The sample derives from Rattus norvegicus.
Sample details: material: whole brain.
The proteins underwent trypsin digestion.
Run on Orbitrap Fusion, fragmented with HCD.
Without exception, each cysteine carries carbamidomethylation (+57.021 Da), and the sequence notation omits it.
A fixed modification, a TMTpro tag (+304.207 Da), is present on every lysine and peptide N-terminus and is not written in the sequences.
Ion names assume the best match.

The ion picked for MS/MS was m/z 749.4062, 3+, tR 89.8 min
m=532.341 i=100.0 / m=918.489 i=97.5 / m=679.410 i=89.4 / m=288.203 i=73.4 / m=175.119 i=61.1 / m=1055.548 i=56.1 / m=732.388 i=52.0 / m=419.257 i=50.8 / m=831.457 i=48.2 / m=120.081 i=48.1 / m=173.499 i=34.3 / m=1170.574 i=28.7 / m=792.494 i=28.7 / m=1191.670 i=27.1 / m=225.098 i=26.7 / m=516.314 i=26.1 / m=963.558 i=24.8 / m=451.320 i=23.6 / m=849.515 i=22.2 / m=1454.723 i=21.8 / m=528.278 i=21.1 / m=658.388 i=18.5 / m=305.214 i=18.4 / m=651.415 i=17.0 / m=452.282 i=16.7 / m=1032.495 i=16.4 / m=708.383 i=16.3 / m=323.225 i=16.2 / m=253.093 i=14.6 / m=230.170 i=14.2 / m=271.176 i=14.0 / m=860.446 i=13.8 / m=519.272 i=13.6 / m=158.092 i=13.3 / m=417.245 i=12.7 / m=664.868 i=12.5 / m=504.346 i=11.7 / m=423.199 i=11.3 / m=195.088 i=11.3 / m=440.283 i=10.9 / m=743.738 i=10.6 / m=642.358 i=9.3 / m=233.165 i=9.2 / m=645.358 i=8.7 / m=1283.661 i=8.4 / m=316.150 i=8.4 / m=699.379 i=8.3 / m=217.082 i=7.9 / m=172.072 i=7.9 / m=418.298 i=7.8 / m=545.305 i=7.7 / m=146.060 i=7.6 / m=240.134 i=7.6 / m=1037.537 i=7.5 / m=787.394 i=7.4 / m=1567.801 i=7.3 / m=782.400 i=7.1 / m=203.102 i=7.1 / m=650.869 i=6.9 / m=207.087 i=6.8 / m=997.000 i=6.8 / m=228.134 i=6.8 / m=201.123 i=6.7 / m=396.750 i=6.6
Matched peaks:
- y1 +R, 175.119
- y2 +L, 288.203
- y3 +E, 417.245
- y4 +V, 516.314
- y5 +E, 645.358
- y6 +S, 732.388
- y7 +V, 831.457
- y8 +S, 918.489
- y9 +H, 1055.548
- y9(2+), 528.278
- y10 +D, 1170.574
- y11 +L, 1283.661
- y13 +GN, 1454.723
- y14 +I, 1567.801
- b1 +N, 419.257
- b2 +L, 532.341
- b3 +F, 679.410
- b4 +I, 792.494
- b5 +G, 849.515
- b6 +N, 963.558
- b8 +LD, 1191.670
- b9(2+) +H, 664.868
- b10(2+) +S, 708.383
- y1-NH3, 158.092
- y2-NH3, 271.176
- y9-H2O, 1037.537
- y9-H2O(2+), 519.272
- b10-H2O(2+), 699.379
- a2, 504.346
- a3, 651.415
- p-NH3(3+), 743.738
- internal GN, 172.072
- internal HS-H2O, 207.087
- internal SE, 217.082
- internal HS, 225.098
- internal NL, 228.134
- internal DH, 253.093
- internal VSE, 316.150
- Imm-F, 120.081
- tag ion, 305.214
Best hit: NLFIGNLDHSVSEVELR
Estimated confidence: 0.99
Not ruled out: -
Modifications: only the fixed ones | Chemical formula: C93[13C]7H161N25[15N]2O31 | Calculated monoisotopic mass: 2245.2027 Da | Intensity explained: 80% | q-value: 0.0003 | Precursor neutral mass: 2245.197 Da | Order not shown by the fragments: none